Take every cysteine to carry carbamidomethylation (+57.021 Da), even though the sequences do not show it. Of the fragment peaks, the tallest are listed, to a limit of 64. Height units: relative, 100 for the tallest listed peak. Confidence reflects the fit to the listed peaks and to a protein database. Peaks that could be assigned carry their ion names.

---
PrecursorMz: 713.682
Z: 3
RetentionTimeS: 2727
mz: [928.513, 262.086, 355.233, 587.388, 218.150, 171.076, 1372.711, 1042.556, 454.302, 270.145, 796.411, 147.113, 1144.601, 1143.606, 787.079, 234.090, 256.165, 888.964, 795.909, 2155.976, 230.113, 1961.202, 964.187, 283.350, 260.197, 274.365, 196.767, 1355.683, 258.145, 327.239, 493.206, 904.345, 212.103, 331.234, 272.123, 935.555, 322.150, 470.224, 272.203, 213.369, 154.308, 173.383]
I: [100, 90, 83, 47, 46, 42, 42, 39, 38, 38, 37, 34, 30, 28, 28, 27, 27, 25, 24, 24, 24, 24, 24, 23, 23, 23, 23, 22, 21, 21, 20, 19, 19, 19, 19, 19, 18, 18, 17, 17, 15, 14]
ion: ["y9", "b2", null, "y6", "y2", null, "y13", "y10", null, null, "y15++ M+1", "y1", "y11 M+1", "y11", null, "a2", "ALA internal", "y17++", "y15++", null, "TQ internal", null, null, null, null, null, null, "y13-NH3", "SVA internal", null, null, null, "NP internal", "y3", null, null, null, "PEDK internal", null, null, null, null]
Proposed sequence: TCTSVAFTQTNPEDKGALAK (0.99)
PTMs: only the fixed ones
Theoretical neutral mass: 2138.0314 Da
Explained intensity: 56%
Cleavages seen: 11 of 19
Order not fixed by the main ion series: T1-C2, S4-V5, A6-F7, T8-Q9, P12-D14, K15-A17

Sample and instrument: Sample from Dicentrarchus labrax. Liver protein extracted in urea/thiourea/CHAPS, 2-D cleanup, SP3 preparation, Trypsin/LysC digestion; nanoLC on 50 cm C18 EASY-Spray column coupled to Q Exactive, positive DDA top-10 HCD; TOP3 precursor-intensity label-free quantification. Proteins were cut into peptides with trypsin. Spectrometer: Q Exactive.